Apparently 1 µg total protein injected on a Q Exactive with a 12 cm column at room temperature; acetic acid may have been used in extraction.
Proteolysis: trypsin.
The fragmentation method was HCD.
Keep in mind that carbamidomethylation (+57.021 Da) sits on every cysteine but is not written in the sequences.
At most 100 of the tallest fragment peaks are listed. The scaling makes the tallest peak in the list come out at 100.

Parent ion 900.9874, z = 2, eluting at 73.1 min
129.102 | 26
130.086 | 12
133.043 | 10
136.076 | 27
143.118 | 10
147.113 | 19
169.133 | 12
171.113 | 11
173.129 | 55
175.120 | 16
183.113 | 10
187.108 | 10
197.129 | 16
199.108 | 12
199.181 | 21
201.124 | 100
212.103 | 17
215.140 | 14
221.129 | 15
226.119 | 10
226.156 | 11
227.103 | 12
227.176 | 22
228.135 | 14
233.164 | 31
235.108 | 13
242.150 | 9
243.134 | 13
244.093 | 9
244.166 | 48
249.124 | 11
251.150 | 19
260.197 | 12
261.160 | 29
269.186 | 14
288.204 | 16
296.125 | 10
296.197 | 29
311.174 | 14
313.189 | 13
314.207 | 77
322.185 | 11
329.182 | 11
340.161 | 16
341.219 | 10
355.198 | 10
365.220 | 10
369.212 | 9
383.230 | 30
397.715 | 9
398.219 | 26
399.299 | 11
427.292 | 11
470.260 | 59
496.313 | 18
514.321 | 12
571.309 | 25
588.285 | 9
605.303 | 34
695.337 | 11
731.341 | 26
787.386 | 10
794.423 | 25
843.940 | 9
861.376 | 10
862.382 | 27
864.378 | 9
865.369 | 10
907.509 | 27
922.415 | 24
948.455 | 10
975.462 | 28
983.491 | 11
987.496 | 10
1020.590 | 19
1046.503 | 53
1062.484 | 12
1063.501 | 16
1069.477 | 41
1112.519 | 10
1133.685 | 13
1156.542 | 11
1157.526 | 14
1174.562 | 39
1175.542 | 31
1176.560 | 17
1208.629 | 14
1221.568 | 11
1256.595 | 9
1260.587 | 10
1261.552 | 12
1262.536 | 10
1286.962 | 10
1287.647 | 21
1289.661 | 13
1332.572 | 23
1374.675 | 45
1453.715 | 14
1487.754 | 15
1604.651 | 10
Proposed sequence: TVLLSIQALMCTPEPK - very strong
Chemical formula: C79H137N19O24S2 | Calculated monoisotopic mass: 1799.9525 Da | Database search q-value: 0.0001 | Order not fixed by the main ion series: T1-V2, P13-E14
Ions assigned: {"y1": 147.113, "y2": 244.166, "y4": 470.260, "y5": 571.309, "y6": 731.341, "y7": 862.382, "y8": 975.462, "y9": 1046.503, "y10": 1174.562, "y11": 1287.647, "y12": 1374.675, "y13": 1487.754, "b2": 201.124, "b3": 314.207, "b4": 427.292, "b5": 514.321, "y1-H2O": 129.102, "y1-NH3": 130.086, "y2-H2O": 226.156, "y3-H2O": 355.198, "y10-H2O": 1156.542, "y10-NH3": 1157.526, "b2-H2O": 183.113, "b3-H2O": 296.197, "b5-H2O": 496.313, "a2": 173.129, "a4": 399.299, "internal SIQ-H2O": 311.174, "internal IQA": 313.189, "internal SIQ": 329.182, "Imm-C(cam)": 133.043}